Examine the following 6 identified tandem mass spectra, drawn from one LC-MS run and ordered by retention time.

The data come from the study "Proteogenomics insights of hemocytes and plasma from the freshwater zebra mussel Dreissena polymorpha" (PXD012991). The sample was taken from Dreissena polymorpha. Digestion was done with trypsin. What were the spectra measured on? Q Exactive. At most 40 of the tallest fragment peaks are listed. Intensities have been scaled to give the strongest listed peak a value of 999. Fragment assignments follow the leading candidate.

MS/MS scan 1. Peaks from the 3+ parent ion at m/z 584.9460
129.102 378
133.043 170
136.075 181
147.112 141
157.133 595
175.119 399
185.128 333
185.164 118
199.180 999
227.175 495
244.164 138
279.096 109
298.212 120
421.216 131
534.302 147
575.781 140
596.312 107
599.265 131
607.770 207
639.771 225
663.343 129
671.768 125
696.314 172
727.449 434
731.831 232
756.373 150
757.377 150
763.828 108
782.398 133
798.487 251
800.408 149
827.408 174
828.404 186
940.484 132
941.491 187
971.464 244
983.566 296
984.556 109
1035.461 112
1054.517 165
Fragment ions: y1 +R at 175.119, y8 at 1035.461, y10++ +C(+57.02)M(+15.99) at 671.768, y12++ +AL at 763.828, b2 +IL at 227.175, b3 +A at 298.212, y3-CH4SO at 421.216, y4-CH4SO at 534.302, y5-CH4SO at 663.343, y6-CH4SO at 800.408, y8-CH4SO at 971.464, y10-CH4SO++ at 639.771, y12-CH4SO++ at 731.831, b7-H2O at 757.377, a2 at 199.180, immonium C(cam) at 133.043, immonium Y at 136.075
Candidate: ILALC(+57.02)M(+15.99)GNHELYM(+15.99)R - 0.90
Precursor error: +0.3 ppm
Bonds covered: 5 of 13
Protein: FERM domain-containing protein (DPMN_055454, A0A9D4CQT9)
Neutral mass: 1751.816 Da

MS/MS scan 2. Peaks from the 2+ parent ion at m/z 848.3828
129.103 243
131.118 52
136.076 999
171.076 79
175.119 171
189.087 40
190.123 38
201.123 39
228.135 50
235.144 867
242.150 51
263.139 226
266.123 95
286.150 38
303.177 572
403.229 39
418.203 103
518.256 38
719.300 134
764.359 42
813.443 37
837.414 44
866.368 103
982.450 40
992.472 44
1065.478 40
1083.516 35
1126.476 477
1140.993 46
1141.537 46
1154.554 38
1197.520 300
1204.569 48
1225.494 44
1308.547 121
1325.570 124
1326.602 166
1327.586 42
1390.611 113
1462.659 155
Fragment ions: y1 +R at 175.119, y3 +VE at 403.229, y4 +D at 518.256, y6 +M(+15.99)V at 764.359, y8 +DL at 992.472, b2 +LQ at 242.150, y2-H2O at 286.150, y7-CH4SO at 813.443, y12-CH4SO at 1390.611, y12-NH3++ at 719.300
Candidate: LQGEM(+15.99)EDLM(+15.99)VDVER - 0.90
Precursor error: +1.1 ppm
Bonds covered: 6 of 13
Neutral mass: 1694.751 Da

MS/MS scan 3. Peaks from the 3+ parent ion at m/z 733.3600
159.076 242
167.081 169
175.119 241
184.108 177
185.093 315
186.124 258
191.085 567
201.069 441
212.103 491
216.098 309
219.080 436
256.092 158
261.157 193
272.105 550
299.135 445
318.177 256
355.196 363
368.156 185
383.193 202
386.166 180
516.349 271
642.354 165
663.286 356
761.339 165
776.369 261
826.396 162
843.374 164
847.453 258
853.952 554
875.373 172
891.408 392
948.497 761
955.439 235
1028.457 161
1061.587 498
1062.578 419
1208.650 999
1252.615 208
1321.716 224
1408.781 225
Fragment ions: y4 at 516.349, y7 +DTD at 847.453, y8 +T at 948.497, y9 +L at 1061.587, y10 +F at 1208.650, y12 +SI at 1408.781, y15++ +PNS at 853.952, b2 +MS at 219.080, b2-H2O at 201.069, b3-H2O at 272.105, a2 at 191.085, SA internal at 159.076, PN-CO internal at 184.108, PN internal at 212.103, PNS internal at 299.135, PNSS internal at 386.166
Candidate: MSASDPNSSIFLTDTDKQIK - 0.90
Precursor error: +0.4 ppm
Bonds covered: 8 of 19
Protein: Tryptophan--tRNA ligase, cytoplasmic (DPMN_097311, A0A9D4R5M3)
Neutral mass: 2197.058 Da

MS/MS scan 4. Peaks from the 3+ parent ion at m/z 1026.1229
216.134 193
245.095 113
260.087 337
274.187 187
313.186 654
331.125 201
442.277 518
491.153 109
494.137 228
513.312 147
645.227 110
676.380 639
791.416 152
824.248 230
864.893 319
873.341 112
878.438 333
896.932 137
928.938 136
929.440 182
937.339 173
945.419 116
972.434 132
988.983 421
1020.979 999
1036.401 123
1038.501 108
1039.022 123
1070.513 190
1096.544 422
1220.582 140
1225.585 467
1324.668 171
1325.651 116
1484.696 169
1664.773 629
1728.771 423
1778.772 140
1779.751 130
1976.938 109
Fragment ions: y4 at 442.277, y5 +A at 513.312, y6 +Y at 676.380, y7 +D at 791.416, y8 +S at 878.438, y10 +AF at 1096.544, y11 +E at 1225.585, y12 +V at 1324.668, y13 +C(+57.02) at 1484.696, y15 +PM(+15.99) at 1728.771, y15++ at 864.893, y16++ +K at 928.938, y18++ +PS at 1020.979, y19++ +V at 1070.513, b3 +SGD at 260.087, b4 +A at 331.125, b5 +C(+57.02) at 491.153, b8 +M(+15.99)AD at 824.248, b9 +L at 937.339, b10 +V at 1036.401, y15-CH4SO at 1664.773, y16-CH4SO++ at 896.932, y18-CH4SO++ at 988.983, b7-CH4SO at 645.227, b9-CH4SO at 873.341, SK internal at 216.134, PM(+15.99) internal at 245.095, PSK internal at 313.186, DAC(+57.02)M(+15.99) internal at 494.137, y16++ M+1 at 929.440
Candidate: SGDAC(+57.02)M(+15.99)ADLVPSKPM(+15.99)C(+57.02)VEAFSDYAPLGR - 0.99
Precursor error: +0.7 ppm
Bonds covered: 17 of 27
Protein: Elongation factor 1-alpha (DPMN_070061, A0A9D3Z4Q3)
Neutral mass: 3075.347 Da

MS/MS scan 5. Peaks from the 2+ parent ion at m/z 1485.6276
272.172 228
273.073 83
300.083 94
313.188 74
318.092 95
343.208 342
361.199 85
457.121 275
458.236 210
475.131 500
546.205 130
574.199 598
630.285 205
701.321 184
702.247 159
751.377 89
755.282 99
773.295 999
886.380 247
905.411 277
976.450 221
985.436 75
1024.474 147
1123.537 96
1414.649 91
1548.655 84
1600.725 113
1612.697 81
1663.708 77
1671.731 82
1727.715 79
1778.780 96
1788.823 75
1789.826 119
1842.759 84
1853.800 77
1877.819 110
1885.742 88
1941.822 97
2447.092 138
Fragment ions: y2 +PR at 272.172, y3 +A at 343.208, y4 +D at 458.236, y6 +GD at 630.285, y7 +A at 701.321, y9 +GF at 905.411, y10 +A at 976.450, DDS-H2O internal at 300.083, DDS internal at 318.092
Candidate: C(+57.02)DDSDVAALVVDNGSGMC(+57.02)KAGFAGDDAPR - 0.90
Precursor error: -6.2 ppm
Bonds covered: 7 of 28
Protein: Uncharacterized protein (DPMN_085239, A0A9D3YGI0)
Neutral mass: 2969.241 Da

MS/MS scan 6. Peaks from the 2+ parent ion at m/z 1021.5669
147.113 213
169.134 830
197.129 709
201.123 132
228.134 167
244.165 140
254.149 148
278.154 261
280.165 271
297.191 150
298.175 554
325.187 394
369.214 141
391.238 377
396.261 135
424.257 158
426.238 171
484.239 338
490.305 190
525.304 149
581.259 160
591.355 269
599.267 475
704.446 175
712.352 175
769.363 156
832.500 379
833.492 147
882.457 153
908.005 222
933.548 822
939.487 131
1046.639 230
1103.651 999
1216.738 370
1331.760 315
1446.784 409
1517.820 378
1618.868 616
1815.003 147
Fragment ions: y1 +K at 147.113, y2 +M at 278.154, y3 +L at 391.238, y4 +V at 490.305, y5 +T at 591.355, y6 +L at 704.446, y8 +GA at 832.500, y9 +T at 933.548, y10 +I at 1046.639, y11 +G at 1103.651, y12 +L at 1216.738, y13 +D at 1331.760, y14 +D at 1446.784, y15 +A at 1517.820, y16 +T at 1618.868, y18 +PV at 1815.003, y18++ at 908.005, b3 +AGV at 228.134, b4 +P at 325.187, b5 +V at 424.257, b6 +T at 525.304, b10 at 939.487, a4 at 297.191, a5 at 396.261, VP-CO internal at 169.134, VP internal at 197.129, VT internal at 201.123, GVP internal at 254.149, PVT-H2O internal at 280.165, PVT internal at 298.175, PVTA internal at 369.214, PVTAD internal at 484.239, PVTADD internal at 599.267
Candidate: AGVPVTADDLGITGALTVLMK - 0.99
Precursor error: +3.1 ppm
Bonds covered: 17 of 20
Protein: C-1-tetrahydrofolate synthase, cytoplasmic (DPMN_089028, A0A9D4KVM2)
Neutral mass: 2041.119 Da